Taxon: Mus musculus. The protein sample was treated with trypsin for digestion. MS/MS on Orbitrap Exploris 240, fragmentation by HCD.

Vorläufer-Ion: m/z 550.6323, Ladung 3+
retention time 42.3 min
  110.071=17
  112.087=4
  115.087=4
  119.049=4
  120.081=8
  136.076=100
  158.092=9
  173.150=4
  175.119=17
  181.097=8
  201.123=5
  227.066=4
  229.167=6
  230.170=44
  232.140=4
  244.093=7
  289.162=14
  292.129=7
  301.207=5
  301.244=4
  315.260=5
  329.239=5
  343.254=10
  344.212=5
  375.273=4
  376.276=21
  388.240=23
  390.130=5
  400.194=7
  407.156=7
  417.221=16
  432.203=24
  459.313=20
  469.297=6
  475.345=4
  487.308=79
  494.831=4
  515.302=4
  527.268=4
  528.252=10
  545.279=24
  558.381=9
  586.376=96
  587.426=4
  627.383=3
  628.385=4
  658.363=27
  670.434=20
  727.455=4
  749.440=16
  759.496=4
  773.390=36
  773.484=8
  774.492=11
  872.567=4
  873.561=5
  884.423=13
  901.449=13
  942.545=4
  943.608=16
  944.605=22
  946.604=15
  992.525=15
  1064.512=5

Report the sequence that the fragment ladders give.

Converting the precursor at m/z 550.6323 (3+) to neutral mass gives 1648.875 Da.

The y series is read from the C-terminus and starts from water plus a proton (19.018):
y1 175.119: +156.101 = R
y2 232.140: +57.021 = G
y3 289.162: +57.022 = G
y4 417.221: +128.059 = Q
y5 545.279: +128.058 = Q
y6 658.363: +113.084 = L/I
y7 773.390: +115.027 = D
y8 901.449: +128.059 = Q
y9 1064.512: +163.063 = Y
Final y -> MH+: 585.37 = a stretch that the mass alone does not identify

Starting from a proton (1.007), the b series reads from the N-terminus:
b1 301.207: +300.200 = A with the terminal +229.16
b2 388.240: +87.033 = S
b3 487.308: +99.068 = V
b4 586.376: +99.068 = V
b5 749.440: +163.064 = Y
b7 992.525: +243.085 = a gap (could be D + Q, or E + N, or G + W, in either order)

Peptide: (+229.16)-ASVVYQDLQQGGR | calculated mass: 1648.874 Da. Telling L from I takes more than these masses.

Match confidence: 99%
Peaks accounted for: 112.087 immonium R-NH3; 136.076 immonium Y; 158.092 y1-NH3; 175.119 y1; 230.170 tag ion; 232.140 y2; 244.093 int QD; 289.162 y3; 292.129 int YQ; 301.207 b1; 388.240 b2; 400.194 y4-NH3; 407.156 int YQD; 417.221 y4; 459.313 a3; 469.297 b3-H2O; 487.308 b3; 528.252 y5-NH3; 545.279 y5; 558.381 a4; 586.376 b4; 658.363 y6; 749.440 b5; 773.390 y7; 884.423 y8-NH3; 901.449 y8; 992.525 b7; 1064.512 y9